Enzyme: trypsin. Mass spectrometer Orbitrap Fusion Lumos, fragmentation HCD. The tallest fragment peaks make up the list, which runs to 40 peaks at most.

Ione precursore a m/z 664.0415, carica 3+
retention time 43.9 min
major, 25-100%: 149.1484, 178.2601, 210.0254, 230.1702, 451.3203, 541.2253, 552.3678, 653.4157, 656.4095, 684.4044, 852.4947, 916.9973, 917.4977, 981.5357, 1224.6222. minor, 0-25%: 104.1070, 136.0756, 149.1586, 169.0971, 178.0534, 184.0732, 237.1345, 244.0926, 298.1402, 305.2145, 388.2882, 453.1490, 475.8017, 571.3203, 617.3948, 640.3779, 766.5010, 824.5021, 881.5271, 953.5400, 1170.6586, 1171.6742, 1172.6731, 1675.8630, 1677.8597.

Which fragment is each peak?
451.3203: y1 +K(tmtpro) | 552.3678: y2 +T | 653.4157: y3 +T | 766.5010: y4 +L | 881.5271: y5 +D | 571.3203: b5 | 684.4044: b6 +L | 852.4947: b8 +PA | 981.5357: b9 +E | 1224.6222: b11 +QD | 656.4095: a6 | 824.5021: a8 | 953.5400: a9 | 169.0971: internal PA | 244.0926: internal QD | 298.1402: internal PAE | 541.2253: internal PAEQD | 305.2145: intact tag

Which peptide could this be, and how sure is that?
* ALRETLPAEQDLTTK(tmtpro) (0.99)

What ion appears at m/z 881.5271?
m/z: 881.5271 | Ion: y5 | Description: the last 5 residues (DLTTK), charge 1+

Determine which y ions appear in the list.
y1, y2, y3, y4 and y5.

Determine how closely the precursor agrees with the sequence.
The calculated value is m/z 664.0428, and the resulting error is -2.0 ppm.